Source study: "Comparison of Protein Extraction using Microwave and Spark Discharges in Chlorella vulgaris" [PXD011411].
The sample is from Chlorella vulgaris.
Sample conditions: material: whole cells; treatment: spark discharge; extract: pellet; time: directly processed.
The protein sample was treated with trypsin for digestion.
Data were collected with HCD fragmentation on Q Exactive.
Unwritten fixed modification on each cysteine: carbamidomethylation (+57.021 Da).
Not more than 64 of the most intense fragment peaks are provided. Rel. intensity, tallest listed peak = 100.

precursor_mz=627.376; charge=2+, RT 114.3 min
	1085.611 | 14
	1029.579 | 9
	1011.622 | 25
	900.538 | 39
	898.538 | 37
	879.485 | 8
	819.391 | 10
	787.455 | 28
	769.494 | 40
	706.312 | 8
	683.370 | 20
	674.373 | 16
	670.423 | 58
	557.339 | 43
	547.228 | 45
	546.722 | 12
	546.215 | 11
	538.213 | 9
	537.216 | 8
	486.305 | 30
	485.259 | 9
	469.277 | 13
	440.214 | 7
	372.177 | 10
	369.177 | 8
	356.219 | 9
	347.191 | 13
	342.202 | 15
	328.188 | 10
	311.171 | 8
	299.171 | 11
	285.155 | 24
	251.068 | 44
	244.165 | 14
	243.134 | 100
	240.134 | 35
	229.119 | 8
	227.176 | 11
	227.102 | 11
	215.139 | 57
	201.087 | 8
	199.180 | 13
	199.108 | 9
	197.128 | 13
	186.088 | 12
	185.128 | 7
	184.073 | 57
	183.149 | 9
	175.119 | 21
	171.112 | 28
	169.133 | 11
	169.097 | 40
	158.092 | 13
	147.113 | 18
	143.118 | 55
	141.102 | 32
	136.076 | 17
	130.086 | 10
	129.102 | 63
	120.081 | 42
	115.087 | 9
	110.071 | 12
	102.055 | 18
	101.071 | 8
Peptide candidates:
#1 LEIEVLAPLTR, very high
Calculated monoisotopic mass: 1252.7391 Da
Backbone bonds with an ion: 7 of 10
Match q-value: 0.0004
From protein: BAR domain-containing protein (D9Q98_004132, A0A9D4TRA4)
Organism: Chlorella vulgaris
Order not fixed by the main ion series: L1-E2, P8-T10
Explained peaks: 102.055 (immonium E); 158.092 (y1-NH3); 175.119 (y1); 215.139 (a2); 243.134 (b2); 342.202 (internal IEV); 356.219 (b3); 372.177 (internal EIE); 469.277 (y4-NH3); 485.259 (b4); 486.305 (y4); 557.339 (y5); 670.423 (y6); 769.494 (y7); 898.538 (y8); 1011.622 (y9)